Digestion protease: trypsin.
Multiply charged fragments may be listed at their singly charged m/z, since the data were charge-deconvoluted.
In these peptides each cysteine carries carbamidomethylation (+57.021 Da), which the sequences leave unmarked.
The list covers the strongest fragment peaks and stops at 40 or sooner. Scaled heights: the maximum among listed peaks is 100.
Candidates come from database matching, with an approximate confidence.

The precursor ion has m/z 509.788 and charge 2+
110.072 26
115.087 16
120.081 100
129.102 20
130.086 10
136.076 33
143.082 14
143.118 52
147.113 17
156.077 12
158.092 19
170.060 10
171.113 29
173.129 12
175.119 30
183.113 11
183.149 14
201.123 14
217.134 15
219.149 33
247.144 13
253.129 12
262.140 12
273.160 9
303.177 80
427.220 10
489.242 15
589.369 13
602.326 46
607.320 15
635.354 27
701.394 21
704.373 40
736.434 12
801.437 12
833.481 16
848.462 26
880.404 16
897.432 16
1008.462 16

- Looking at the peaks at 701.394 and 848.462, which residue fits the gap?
  A gap of 147.068 fits phenylalanine (F), residue mass 147.068.

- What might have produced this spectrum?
  #1 AVFVLADQR (firm, 99%)

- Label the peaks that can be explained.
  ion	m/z
imm. F	120.081
a2	143.118
y1-NH3	158.092
b2	171.113
y1	175.119
internal VF-CO	219.149
internal VF	247.144
y2	303.177
y4	489.242
y5	602.326
y6	701.394
y7	848.462

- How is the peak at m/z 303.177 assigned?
  The ion observed at m/z 303.177 is y2. It represents the last 2 residues (QR), charge 1+.

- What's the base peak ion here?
  m/z 120.081 is due to imm. F, that is, the immonium ion of phenylalanine.

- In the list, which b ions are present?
  b2.

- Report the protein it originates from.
  Importin-7 isoform X1 (LOC118279335, A0A9R0DII1, Spodoptera frugiperda), residues 1029 to 1037; the same sequence is also encoded elsewhere (other genes: 2).